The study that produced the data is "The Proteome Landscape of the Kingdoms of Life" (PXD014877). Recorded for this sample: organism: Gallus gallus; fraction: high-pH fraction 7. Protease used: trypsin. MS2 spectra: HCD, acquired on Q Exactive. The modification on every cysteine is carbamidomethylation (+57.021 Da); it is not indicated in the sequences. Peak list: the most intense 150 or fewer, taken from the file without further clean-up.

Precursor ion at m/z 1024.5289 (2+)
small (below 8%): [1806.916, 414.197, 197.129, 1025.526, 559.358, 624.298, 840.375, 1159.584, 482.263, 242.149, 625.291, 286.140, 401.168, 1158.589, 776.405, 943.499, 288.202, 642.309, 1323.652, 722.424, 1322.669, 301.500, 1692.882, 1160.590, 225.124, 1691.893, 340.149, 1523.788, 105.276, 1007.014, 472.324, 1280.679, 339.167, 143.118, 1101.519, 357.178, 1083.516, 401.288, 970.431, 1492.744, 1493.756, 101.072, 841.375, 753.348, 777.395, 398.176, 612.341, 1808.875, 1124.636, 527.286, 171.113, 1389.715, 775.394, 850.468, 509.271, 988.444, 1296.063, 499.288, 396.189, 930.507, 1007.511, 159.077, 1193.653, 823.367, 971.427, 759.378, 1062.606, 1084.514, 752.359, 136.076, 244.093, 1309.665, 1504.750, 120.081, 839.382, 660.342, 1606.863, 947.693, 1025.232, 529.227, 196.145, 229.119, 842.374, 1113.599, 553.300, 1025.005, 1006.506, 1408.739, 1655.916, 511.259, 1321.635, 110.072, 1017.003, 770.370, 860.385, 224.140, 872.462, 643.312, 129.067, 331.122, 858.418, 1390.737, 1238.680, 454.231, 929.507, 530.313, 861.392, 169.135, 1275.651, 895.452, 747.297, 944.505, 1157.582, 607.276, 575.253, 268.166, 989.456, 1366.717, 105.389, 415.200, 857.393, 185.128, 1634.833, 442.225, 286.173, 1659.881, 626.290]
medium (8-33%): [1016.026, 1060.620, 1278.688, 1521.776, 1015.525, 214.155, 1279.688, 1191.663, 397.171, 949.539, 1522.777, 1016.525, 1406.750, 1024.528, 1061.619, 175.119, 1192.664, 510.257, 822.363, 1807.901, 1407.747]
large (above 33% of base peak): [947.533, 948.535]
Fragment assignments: 101.072 a1, 136.076 Y immonium, 143.118 int(GL-CO), 159.077 int(SA), 171.113 int(GL), 175.119 y1, 185.128 int(AI), 214.155 a2, 224.140 b2-H2O, 225.124 b2-NH3, 229.119 int(ID), 242.149 b2, 244.093 int(DQ), 286.140 int(IDG), 288.202 y2, 339.167 b3-H2O, 340.149 b3-NH3, 357.178 b3, 396.189 b4-H2O, 397.171 b4-NH3, 398.176 b4-NH3 isotope, 401.168 int(DGLD), 401.288 y3, 414.197 b4, 415.200 b4 isotope, 472.324 y4, 499.288 a5, 509.271 b5-H2O, 510.257 b5-NH3, 511.259 b5-NH3 isotope, 527.286 b5, 559.358 y5, 624.298 b6-H2O, 625.291 b6-NH3, 626.290 b6-NH3 isotope, 642.309 b6, 643.312 b6 isotope, 660.342 int(PQYSAI), 722.424 y6, 752.359 b7-H2O, 753.348 b7-NH3, 770.370 b7, 839.382 b8-H2O, 840.375 b8-NH3, 841.375 b8-NH3 isotope, 842.374 b8-NH3 2nd isotope, 850.468 y7, 857.393 b8, 895.452 y16-NH3 2+, 929.507 y8-H2O, 930.507 y8-NH3, 947.533 y8, 948.535 y8 isotope, 949.539 y8 2nd isotope, 970.431 b9-H2O, 971.427 b9-H2O isotope, 988.444 b9, 989.456 b9 isotope, 1015.525 precursor-H2O 2+, 1016.026 precursor-NH3 2+, 1016.525 precursor-NH3 2+ isotope, 1024.528 precursor 2+, 1060.620 y9, 1061.619 y9 isotope, 1083.516 b10-H2O, 1084.514 b10-H2O isotope, 1101.519 b10, 1191.663 y10, 1192.664 y10 isotope, 1278.688 y11, 1279.688 y11 isotope, 1389.715 y12-NH3, 1406.750 y12, 1407.747 y12 isotope, 1408.739 y12 2nd isotope, 1504.750 y13-NH3, 1521.776 y13, 1522.777 y13 isotope, 1523.788 y13 2nd isotope, 1634.833 y14, 1691.893 y15, 1806.916 y16
First choice: QIDGLDQSMLPQYSAIIR
Assignment confidence: firm
Molecular formula: C89H146N24O29S
Calculated mass: 2047.0408 Da
Share of listed intensity explained: 77%
Cleavages seen: 16 of 17
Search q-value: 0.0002
Taxon: Gallus gallus
Measured neutral mass: 2047.043 Da
Residues whose order the peaks leave open: Q1-I2